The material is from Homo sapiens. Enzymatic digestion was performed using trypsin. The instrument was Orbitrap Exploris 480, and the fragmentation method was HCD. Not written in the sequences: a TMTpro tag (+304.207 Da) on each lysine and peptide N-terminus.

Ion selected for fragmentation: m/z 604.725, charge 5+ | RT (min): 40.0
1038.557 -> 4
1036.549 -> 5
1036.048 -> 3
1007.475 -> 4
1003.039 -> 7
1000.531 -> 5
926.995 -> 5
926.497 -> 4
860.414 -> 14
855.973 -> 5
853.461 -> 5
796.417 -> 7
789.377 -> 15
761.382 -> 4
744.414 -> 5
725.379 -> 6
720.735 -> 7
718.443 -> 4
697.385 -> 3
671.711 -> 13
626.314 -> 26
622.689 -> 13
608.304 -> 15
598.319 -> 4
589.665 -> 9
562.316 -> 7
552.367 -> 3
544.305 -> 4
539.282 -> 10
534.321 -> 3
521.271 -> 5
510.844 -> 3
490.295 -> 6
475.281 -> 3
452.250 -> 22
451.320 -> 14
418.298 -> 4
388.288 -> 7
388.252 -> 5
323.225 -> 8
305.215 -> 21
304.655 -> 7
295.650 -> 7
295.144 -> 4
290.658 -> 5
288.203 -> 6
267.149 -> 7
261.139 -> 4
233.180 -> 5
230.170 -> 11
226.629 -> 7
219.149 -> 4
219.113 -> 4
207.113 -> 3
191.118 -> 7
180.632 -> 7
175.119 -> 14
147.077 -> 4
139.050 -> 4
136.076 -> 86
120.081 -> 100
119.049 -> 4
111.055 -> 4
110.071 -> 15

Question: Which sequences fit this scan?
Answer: M[Oxidation]SSYAFFVQTCREEHKK
Confidence: very high, 99%

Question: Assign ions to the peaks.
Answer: H immonium (110.071), F immonium (120.081), Y immonium (136.076), internal-AF-CO (191.118), internal-AF (219.113), internal-FF-CO (267.149), internal-FF (295.144), whole tag (305.215), y1 (451.320), b1 (452.250), b2-CH4SO (475.281), y3^2+ (510.844), b2-H2O (521.271), b2 (539.282), b3-CH4SO (562.316), y9^3+ (589.665), a3 (598.319), b3-H2O (608.304), y10^3+ (622.689), b3 (626.314), y11^3+ (671.711), y12^3+ (720.735), b4-CH4SO (725.379), y13^3+ (744.414), a4 (761.382), b4 (789.377), b5-CH4SO (796.417), b5 (860.414), b6 (1007.475)

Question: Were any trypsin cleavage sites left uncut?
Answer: 2 found, after R12 and K16.